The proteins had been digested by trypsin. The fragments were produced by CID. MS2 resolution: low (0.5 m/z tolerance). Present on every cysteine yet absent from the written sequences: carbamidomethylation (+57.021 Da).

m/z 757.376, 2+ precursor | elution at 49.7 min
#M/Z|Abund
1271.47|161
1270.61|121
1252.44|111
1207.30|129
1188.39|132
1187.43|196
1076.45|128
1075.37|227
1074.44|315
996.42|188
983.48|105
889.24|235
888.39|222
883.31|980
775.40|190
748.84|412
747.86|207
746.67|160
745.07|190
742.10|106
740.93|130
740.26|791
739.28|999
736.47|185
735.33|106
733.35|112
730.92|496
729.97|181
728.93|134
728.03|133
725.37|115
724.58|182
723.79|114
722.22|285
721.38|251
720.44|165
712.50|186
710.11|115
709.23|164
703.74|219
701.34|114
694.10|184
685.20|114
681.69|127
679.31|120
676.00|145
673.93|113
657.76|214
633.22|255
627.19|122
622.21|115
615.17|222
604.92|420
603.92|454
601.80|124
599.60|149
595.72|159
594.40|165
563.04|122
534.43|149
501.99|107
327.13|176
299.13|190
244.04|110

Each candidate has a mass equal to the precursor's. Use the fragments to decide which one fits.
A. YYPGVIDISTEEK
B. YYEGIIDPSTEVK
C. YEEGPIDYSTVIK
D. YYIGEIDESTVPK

The answer is D. Compare the matched b and y ions: 4 for A, 8 for B, 2 for C and 11 for D.

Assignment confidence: 0.99
Fragment ions:
y_2+: 244.04
y_7+: 775.40
y_8+: 888.39
y_10+: 1074.44
y_11+: 1187.43
y_11++: 594.40
y_12++: 676.00
b_2+: 327.13
b_6+: 739.28
b_8+: 983.48
b_11+: 1270.61
b_6-H2O+: 721.38
b_11-H2O+: 1252.44
a_2+: 299.13
parent-H2O++: 748.84
y_10+ isotope: 1075.37
y_11+ isotope: 1188.39